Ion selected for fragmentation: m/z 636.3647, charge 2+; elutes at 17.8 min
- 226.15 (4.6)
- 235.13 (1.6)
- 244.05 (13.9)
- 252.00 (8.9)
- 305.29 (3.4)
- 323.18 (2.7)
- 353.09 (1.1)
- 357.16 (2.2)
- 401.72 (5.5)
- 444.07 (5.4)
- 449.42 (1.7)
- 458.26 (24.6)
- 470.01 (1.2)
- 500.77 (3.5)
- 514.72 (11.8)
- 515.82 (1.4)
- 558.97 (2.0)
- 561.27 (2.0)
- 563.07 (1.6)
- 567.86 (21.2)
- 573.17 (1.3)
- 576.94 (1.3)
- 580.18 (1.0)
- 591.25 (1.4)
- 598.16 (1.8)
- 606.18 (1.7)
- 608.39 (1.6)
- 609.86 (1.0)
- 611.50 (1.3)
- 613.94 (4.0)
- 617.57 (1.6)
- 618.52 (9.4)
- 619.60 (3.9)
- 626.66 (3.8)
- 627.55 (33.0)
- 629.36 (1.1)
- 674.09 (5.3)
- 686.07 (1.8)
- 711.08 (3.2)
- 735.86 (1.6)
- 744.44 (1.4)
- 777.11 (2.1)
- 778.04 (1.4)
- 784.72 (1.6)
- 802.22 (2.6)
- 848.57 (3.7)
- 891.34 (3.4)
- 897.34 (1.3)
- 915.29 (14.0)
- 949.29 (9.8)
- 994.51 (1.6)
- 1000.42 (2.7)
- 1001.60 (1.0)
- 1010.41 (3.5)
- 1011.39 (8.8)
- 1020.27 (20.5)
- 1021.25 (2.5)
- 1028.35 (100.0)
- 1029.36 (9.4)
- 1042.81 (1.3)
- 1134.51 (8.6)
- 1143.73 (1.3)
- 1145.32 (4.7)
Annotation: y2+ (244.05) | y3+ (357.16) | y8+ (949.29) | y9+ (1020.27) | y10+ (1134.51) | y10++ (567.86) | b2+ (252.00) | b3+ (323.18) | b5+ (561.27) | b6+ (674.09) | b7+ (802.22) | b7++ (401.72) | b8+ (915.29) | b8++ (458.26) | b9+ (1028.35) | b9++ (514.72) | b9-H2O+ (1010.41) | b9-NH3+ (1011.39) | a9+ (1000.42) | precursor-H2O++ (627.55) | y9+ isotope (1021.25) | b9+ isotope (1029.36)
Rank 1: HNATHIQIIPK (0.99)
PTMs: none | Monoisotopic mass: 1270.7146 Da | Mass error: +0.2 ppm | Share of listed intensity explained: 77% | Bond coverage: 8 of 10 | From protein: Pyruvate kinase (C8U37_10753, A0A2T5ILI6) | Protein positions: 210-220 | Protein's organism: Trichococcus patagoniensis | Neutral mass: 1270.715 Da

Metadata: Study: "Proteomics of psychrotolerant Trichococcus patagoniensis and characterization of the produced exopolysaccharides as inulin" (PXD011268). The sample was sourced from Trichococcus patagoniensis. Conditions of this sample: strain: DSM 18806T; material: cells; treatment: growth at 30 °C; extract: French press lysate, in-gel tryptic digest; fraction: gel slice a. Protein cleavage by trypsin. Mass spectrometer: LTQ Orbitrap. Fragmentation method: CID. The fragment scans are low resolution (about ±0.5 m/z).